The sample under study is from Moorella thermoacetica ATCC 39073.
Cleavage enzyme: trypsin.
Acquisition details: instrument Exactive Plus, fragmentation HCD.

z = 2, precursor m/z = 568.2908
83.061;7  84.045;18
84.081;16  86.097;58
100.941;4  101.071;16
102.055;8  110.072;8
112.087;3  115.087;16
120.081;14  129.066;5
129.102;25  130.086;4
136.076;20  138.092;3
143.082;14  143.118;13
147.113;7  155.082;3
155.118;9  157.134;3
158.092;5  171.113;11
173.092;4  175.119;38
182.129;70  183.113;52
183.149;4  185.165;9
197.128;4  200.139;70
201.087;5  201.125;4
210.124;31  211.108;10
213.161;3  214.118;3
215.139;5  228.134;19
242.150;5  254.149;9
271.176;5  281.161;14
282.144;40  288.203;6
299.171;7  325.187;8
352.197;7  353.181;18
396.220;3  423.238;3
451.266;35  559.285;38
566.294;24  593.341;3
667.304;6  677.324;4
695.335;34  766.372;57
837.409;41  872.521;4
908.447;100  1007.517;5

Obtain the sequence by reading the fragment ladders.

Given a precursor m/z of 568.2908 and a charge of 2+, the neutral mass equals 1134.567 Da.

y ions in order from the C-terminus, measured from water plus a proton (19.018):
y1 175.119: +156.101 = R
y2 288.203: +113.084 = L/I
y3 451.266: +163.063 = Y
y4 566.294: +115.028 = D
y5 695.335: +129.041 = E
y6 766.372: +71.037 = A
y7 837.409: +71.037 = A
y8 908.447: +71.038 = A
y9 1007.517: +99.070 = V
Interval from the last y ion to the full peptide (MH+): 128.06 = Q

b ions, from the N-terminus, starting at a proton (1.007):
b2 228.134: +227.127 = a mass that would fit A + R, or L/I + N, or Q + V
b3 299.171: +71.037 = A

The matching peptide is QVAAAEDYLR; 1134.567 Da is its calculated mass. The ladders do not distinguish L from I.

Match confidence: secure
Peak labels: y8 (908.45); a2 (200.14); imm L/I (86.10); y6 (766.37); y7 (837.41); b3-NH3 (282.14); y1 (175.12); precursor-H2O(2+) (559.29); y3 (451.27); y5 (695.34); b2-H2O (210.12); y4 (566.29); imm Y (136.08); b2 (228.13); imm E-H2O (84.05); b4-NH3 (353.18); int AA-CO (115.09); a1 (101.07); int AA (143.08); b3-H2O (281.16); int VA-CO (143.12); int VA (171.11); b2-NH3 (211.11); imm E (102.06); b4-H2O (352.20); b3 (299.17); b7-H2O (667.30); y2 (288.20); y9 (1007.52); y1-NH3 (158.09); int AE (201.09); a3 (271.18); int VAA (242.15); y5-H2O (677.32); int AE-CO (173.09); int AAA (214.12); imm R-NH3 (112.09); b5-H2O (423.24)